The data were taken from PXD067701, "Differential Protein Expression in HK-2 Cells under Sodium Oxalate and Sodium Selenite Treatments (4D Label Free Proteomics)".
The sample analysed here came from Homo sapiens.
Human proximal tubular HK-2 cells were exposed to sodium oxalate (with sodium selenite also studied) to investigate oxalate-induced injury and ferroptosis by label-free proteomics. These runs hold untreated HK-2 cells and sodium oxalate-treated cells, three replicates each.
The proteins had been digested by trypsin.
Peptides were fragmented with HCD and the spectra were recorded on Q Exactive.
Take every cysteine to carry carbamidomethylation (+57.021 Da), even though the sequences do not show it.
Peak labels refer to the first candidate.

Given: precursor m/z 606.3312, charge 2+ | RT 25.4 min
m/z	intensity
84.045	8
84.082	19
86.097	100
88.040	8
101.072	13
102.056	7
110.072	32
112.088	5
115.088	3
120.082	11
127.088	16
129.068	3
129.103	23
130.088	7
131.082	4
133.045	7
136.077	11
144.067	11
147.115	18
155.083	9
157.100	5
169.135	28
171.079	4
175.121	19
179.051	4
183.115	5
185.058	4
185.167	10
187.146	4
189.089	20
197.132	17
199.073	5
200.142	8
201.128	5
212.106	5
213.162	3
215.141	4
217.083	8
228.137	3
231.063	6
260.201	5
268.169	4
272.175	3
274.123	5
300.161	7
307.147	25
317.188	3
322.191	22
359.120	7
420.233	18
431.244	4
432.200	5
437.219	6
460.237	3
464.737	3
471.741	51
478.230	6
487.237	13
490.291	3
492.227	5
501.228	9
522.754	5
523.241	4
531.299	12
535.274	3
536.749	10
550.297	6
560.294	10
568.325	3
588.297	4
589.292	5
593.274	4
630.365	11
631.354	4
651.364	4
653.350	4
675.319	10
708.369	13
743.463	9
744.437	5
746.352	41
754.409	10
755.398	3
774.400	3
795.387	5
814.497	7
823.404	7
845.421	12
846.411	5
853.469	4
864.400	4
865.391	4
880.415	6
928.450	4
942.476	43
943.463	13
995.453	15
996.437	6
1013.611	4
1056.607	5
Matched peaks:
m/z 175.121: y1 +R
m/z 431.244: y4 +AGQ
m/z 675.319: y6 +DE
m/z 746.352: y7 +A
m/z 845.421: y8 +V
m/z 942.476: y9 +P
m/z 471.741: y9^2
m/z 157.100: b2 +VG
m/z 129.103: a2
m/z 268.169: int. GIP
m/z 84.045: Imm-E-H2O
m/z 86.097: Imm-L/I
m/z 88.040: Imm-D
m/z 101.072: Imm-Q
m/z 102.056: Imm-E
m/z 112.088: Imm-R-NH3
Proposed sequence: VGIPVADEAGQR (99%)
Calculated monoisotopic mass: 1210.6306 Da
Precursor error: +14.2 ppm
Cleavages seen: 7 of 11
Peptide ends: one end was not made by the enzyme
Order not shown by the fragments: V1-G2, D7-E8, A9-Q11